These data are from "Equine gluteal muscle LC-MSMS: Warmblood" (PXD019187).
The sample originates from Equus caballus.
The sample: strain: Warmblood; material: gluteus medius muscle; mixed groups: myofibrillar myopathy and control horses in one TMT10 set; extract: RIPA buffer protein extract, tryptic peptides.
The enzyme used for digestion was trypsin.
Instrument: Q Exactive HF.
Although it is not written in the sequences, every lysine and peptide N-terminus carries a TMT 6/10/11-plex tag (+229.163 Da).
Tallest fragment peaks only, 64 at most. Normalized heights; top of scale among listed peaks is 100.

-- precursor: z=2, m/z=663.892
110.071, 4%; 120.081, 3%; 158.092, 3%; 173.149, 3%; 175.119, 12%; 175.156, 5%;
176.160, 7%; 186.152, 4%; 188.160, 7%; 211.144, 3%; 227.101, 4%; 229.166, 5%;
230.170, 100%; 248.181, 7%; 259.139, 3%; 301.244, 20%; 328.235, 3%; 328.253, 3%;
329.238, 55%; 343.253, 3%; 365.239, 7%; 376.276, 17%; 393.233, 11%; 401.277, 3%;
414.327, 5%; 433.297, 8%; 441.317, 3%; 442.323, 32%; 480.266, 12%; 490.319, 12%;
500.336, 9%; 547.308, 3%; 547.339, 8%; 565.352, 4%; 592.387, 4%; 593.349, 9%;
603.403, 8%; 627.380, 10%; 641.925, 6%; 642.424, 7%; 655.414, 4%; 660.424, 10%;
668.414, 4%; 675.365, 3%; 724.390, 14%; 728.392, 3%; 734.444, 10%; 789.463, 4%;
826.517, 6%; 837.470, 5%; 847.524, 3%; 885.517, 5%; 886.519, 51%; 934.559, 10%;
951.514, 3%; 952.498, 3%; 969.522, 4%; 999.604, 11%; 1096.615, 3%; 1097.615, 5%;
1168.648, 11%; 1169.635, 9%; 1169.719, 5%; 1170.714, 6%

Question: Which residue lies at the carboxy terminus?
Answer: Lysine [K].

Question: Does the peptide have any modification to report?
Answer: No.

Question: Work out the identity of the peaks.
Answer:
230.170	intact tag
365.239	a1
376.276	y1
393.233	b1
480.266	b2
490.319	y2
565.352	a3
593.349	b3
603.403	y3
724.390	b4
734.444	y4
837.470	b5
847.524	y5
934.559	y6
951.514	b6

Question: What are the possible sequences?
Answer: YSIMINK - 0.95
Likely interfering peptide: VIPELNGK [z=2] - y2 433.297, b2 442.323, y3 547.339, y4 660.424, b4 668.414, y5 789.463, y6 886.519, y7 999.604